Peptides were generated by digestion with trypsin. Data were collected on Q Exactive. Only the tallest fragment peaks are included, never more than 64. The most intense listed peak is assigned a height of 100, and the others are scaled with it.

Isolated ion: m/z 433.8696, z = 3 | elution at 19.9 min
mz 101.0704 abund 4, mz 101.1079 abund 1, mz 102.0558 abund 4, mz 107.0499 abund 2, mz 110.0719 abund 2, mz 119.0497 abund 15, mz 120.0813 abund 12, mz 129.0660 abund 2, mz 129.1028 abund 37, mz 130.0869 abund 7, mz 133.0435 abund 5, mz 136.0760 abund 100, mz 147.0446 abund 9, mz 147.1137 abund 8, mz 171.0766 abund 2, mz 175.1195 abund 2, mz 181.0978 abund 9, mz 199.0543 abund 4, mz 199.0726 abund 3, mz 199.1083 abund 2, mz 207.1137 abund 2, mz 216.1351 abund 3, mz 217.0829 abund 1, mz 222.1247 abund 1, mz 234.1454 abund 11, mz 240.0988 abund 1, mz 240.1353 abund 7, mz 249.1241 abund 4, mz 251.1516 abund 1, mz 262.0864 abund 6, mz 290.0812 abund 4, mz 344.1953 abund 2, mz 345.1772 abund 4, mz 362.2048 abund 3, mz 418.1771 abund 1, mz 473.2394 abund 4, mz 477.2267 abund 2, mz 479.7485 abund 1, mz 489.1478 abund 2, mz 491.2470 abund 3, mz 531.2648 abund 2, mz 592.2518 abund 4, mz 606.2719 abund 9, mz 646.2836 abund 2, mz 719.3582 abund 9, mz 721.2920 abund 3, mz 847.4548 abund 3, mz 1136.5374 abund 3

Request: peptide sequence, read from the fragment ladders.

Precursor m/z 433.8696, charge 3+, neutral mass 1298.587 Da.

From a start of water plus a proton (19.018), the y ions read from the C-terminal end:
y1 147.1137: +128.0959 = K
y2 234.1454: +87.0317 = S
y3 362.2048: +128.0594 = Q
y4 491.2470: +129.0422 = E
y5 606.2719: +115.0249 = D
y6 719.3582: +113.0863 = L/I
y7 847.4548: +128.0966 = K
y9 1136.5374: +289.0826 = tentatively C(+57.02) + E, order unknown
Mass difference, last y ion to MH+: 163.06 = Y

So far the sequence reads Y<289.0826>KLDEQSK, with masses in place of the unread parts. L = Leu or Ile.

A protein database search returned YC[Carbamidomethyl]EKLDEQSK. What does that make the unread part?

289.0826 = C[Carbamidomethyl]E (calculated 289.073)
The whole peptide comes to 1298.581 Da, against 1298.587 measured.

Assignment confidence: very high
Peak labels: 147.1137 [y1] | 234.1454 [y2] | 362.2048 [y3] | 491.2470 [y4] | 606.2719 [y5] | 719.3582 [y6] | 847.4548 [y7] | 1136.5374 [y9] | 129.1028 [y1-H2O] | 130.0869 [y1-NH3] | 216.1351 [y2-H2O] | 344.1953 [y3-H2O] | 345.1772 [y3-NH3] | 473.2394 [y4-H2O] | 479.7485 [y8-H2O++] | 262.0864 [int C[Carbamidomethyl]E-CO] | 290.0812 [int C[Carbamidomethyl]E] | 418.1771 [int C[Carbamidomethyl]EK] | 531.2648 [int C[Carbamidomethyl]EKL] | 101.0704 [imm Q] | 101.1079 [imm K] | 102.0558 [imm E] | 133.0435 [imm C(cam)] | 136.0760 [imm Y]